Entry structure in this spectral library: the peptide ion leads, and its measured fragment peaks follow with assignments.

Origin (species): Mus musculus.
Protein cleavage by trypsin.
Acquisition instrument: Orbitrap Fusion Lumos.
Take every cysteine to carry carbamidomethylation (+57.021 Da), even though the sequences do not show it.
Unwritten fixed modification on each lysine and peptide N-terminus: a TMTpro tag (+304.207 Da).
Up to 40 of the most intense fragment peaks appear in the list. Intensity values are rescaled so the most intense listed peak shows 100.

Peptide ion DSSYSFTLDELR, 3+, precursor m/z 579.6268
mz[120.08] = 65 imm(F)
mz[136.08] = 86 imm(Y)
mz[175.12] = 29 y1+
mz[187.14] = 12
mz[207.11] = 17
mz[230.17] = 30
mz[271.18] = 9 y2-NH3+
mz[288.20] = 40 y2+
mz[305.21] = 30 intact tag
mz[310.21] = 18
mz[338.21] = 46
mz[388.29] = 19
mz[417.25] = 43 y3+
mz[420.24] = 26 b1+
mz[437.28] = 30
mz[451.32] = 66
mz[507.27] = 28 b2+
mz[532.27] = 51 y4+
mz[562.35] = 35
mz[565.36] = 50
mz[566.31] = 20 a3+
mz[566.37] = 70
mz[576.29] = 46 b3-H2O+
mz[594.31] = 100 b3+
mz[645.36] = 57 y5+
mz[665.43] = 12
mz[721.45] = 15
mz[722.45] = 53
mz[729.37] = 24 y6-NH3+
mz[739.36] = 9 b4-H2O+
mz[746.40] = 75 y6+
mz[757.37] = 17 b4+
mz[758.37] = 23
mz[826.39] = 20 b5-H2O+
mz[827.39] = 27
mz[844.40] = 31 b5+
mz[893.47] = 10 y7+
mz[894.47] = 22
mz[980.50] = 10 y8+
mz[981.51] = 19
Probability correct: 0.99

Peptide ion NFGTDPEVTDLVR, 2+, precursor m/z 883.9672
mz[110.07] = 3
mz[120.08] = 3 imm(F)
mz[136.08] = 4
mz[158.09] = 3 y1-NH3+
mz[175.12] = 22 y1+
mz[181.58] = 3
mz[199.11] = 3 internal PE-CO
mz[201.12] = 3 internal VT
mz[227.10] = 10 internal PE
mz[230.17] = 8
mz[274.19] = 2 y2+
mz[305.21] = 9 intact tag
mz[315.17] = 3
mz[323.22] = 4
mz[326.17] = 6 internal PEV
mz[330.17] = 3 internal EVT
mz[387.27] = 29 y3+
mz[388.29] = 3
mz[409.21] = 2
mz[419.26] = 10 b1+
mz[429.23] = 2 internal VTDL
mz[451.32] = 11
mz[502.30] = 3 y4+
mz[524.23] = 4
mz[525.80] = 3
mz[538.33] = 3 a2+
mz[542.25] = 8 internal PEVTD
mz[566.32] = 3 b2+
mz[627.33] = 3
mz[655.33] = 2 internal PEVTDL
mz[702.41] = 9 y6+
mz[839.42] = 18 b5+
mz[910.50] = 3 y8-H2O+
mz[911.48] = 3 y8-NH3+
mz[928.51] = 100 y8+
mz[1065.51] = 5 b7+
mz[1194.68] = 3
mz[1281.71] = 3
mz[1592.78] = 4
mz[1610.80] = 24
Probability correct: 0.99